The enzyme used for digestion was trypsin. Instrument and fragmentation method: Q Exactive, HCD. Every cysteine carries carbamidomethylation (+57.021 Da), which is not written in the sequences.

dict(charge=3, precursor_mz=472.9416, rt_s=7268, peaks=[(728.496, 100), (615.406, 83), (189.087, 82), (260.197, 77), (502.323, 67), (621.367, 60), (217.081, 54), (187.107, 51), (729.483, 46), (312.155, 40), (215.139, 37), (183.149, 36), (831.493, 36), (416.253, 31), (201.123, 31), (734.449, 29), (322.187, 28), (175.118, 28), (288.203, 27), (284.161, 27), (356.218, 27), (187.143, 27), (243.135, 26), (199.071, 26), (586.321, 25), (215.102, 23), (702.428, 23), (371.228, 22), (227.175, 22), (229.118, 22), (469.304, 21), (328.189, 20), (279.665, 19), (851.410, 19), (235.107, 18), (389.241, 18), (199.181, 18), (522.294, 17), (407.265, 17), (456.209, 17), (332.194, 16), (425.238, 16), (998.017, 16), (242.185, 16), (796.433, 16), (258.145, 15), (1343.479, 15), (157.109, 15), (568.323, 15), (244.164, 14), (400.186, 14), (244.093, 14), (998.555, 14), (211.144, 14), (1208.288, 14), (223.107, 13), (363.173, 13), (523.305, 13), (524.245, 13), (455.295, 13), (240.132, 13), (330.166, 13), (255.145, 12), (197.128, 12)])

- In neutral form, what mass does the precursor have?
  The neutral mass is 1415.803 Da, from (m/z − 1.00728) × 3.

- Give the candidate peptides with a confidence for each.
  TKENIPIVDFLK
Probability: 99%

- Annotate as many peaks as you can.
  242.185 [y2-18] | 260.197 [y2] | 407.265 [y3] | 416.253 [y7^2] | 456.209 [b4-17] | 522.294 [y4] | 586.321 [b5] | 621.367 [y5] | 734.449 [y6] | 831.493 [y7]

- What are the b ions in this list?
  b5.

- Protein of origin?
  Uncharacterized protein (aq_1630, O67552), residues 2 to 13.

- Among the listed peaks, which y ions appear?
  y2, y3, y4, y5, y6 and y7.

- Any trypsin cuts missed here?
  1 missed: after K2.